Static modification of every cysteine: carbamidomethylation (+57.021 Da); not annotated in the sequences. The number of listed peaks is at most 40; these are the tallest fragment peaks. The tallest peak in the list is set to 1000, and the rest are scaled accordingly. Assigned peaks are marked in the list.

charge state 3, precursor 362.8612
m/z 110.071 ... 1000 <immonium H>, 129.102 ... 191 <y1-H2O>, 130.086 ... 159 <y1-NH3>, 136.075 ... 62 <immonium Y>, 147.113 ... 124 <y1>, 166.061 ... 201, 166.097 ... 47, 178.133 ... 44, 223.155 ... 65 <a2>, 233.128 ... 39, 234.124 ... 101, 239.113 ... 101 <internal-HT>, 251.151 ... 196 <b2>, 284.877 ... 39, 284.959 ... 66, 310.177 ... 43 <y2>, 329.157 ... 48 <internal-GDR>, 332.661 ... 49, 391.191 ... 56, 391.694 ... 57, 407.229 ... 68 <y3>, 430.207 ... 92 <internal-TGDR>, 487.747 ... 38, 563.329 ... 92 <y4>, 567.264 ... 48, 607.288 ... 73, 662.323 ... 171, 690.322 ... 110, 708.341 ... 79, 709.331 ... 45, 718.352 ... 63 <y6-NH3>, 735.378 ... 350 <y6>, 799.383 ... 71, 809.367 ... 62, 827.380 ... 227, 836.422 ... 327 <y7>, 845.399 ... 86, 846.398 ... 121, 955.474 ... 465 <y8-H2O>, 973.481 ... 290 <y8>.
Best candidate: IHTGDRPYK
Assignment confidence: near certain
Precursor error: -0.0 ppm | Matched intensity: 67% | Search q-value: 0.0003 | Precursor neutral mass: 1085.562 Da

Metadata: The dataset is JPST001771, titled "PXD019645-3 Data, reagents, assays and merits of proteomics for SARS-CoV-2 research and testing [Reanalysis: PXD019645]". Experimental condition: material: cells. The enzyme used for digestion was trypsin. MS used: Orbitrap Fusion Lumos.